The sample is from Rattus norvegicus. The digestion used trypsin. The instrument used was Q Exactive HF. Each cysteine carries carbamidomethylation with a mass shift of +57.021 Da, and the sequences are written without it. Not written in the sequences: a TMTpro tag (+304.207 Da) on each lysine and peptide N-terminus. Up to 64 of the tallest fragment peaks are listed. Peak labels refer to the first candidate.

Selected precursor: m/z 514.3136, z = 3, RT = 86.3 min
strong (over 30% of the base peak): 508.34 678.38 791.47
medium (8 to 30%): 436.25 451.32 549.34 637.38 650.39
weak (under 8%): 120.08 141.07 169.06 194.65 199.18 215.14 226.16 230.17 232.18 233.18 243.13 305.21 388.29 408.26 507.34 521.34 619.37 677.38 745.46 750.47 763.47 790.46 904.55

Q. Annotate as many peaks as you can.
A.
* 451.32 = y1 +K
* 226.16 = y1++
* 508.34 = y2 +G
* 637.38 = y3 +E
* 750.47 = y4 +L
* 436.25 = b1 +M
* 549.34 = b2 +L
* 678.38 = b3 +E
* 791.47 = b4 +I
* 904.55 = b5 +L
* 619.37 = y3-H2O
* 408.26 = a1
* 521.34 = a2
* 650.39 = a3
* 763.47 = a4
* 215.14 = internal LE-CO
* 243.13 = internal LE
* 305.21 = intact tag

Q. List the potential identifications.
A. MLEILEGK
Confidence: secure, 99%

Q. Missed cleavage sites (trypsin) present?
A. Zero missed sites.

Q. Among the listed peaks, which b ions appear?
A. b1, b2, b3, b4 and b5.

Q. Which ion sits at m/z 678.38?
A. m/z 678.38 is assigned as b3, that is, the first 3 residues (MLE), charge 1+.